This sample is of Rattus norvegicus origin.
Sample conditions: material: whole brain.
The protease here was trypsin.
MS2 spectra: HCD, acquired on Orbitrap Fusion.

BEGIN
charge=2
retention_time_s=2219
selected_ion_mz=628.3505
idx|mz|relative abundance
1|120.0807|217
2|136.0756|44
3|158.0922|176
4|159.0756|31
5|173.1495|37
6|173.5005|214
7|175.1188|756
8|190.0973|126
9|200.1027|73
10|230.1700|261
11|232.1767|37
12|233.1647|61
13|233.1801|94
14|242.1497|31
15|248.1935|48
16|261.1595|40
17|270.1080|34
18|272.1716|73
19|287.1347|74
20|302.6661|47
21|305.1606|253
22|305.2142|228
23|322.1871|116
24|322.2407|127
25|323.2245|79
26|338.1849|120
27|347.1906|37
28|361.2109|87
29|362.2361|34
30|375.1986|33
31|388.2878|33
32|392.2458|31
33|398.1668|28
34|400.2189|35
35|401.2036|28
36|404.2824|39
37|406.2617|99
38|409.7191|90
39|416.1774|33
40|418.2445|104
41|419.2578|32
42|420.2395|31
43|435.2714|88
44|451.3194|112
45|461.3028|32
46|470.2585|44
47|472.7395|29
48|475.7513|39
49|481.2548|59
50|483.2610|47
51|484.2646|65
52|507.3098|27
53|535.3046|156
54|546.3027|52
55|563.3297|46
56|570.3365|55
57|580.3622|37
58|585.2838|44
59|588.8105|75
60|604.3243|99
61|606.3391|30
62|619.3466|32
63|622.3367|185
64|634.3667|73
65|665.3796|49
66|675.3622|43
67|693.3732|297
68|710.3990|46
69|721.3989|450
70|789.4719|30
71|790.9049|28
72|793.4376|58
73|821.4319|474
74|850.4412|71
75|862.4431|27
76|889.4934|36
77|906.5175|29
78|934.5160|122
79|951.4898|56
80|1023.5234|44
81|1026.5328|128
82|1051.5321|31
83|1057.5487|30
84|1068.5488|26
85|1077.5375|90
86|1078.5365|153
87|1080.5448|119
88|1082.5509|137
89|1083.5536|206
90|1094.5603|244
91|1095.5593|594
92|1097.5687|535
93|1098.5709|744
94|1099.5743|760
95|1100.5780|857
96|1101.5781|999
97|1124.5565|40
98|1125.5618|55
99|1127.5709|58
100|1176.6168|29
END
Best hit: (tmtpro)-TESAQLFR
Assignment confidence: 0.99
Modified residues: a TMTpro tag on the N-terminus
Formula: C49[13C]7H91N13[15N]2O17
Share of listed intensity explained: 33%
Bonds covered: 7 of 7
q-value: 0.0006
Species: Rattus norvegicus
Measured neutral mass: 1254.686 Da
Ions assigned: 120.08 (imm. F), 158.09 (y1-NH3), 175.12 (y1), 287.13 (int SAQ), 305.16 (y2-NH3), 305.21 (intact tag), 322.19 (y2), 400.22 (int SAQL), 406.26 (b1), 416.18 (int ESAQ), 418.24 (y3-NH3), 435.27 (y3), 507.31 (a2), 535.30 (b2), 546.30 (y4-NH3), 563.33 (y4), 604.32 (b3-H2O), 619.35 (precursor-H2O++), 622.34 (b3), 634.37 (y5), 665.38 (a4), 675.36 (b4-H2O), 693.37 (b4), 721.40 (y6), 793.44 (a5), 821.43 (b5), 850.44 (y7), 906.52 (a6), 934.52 (b6)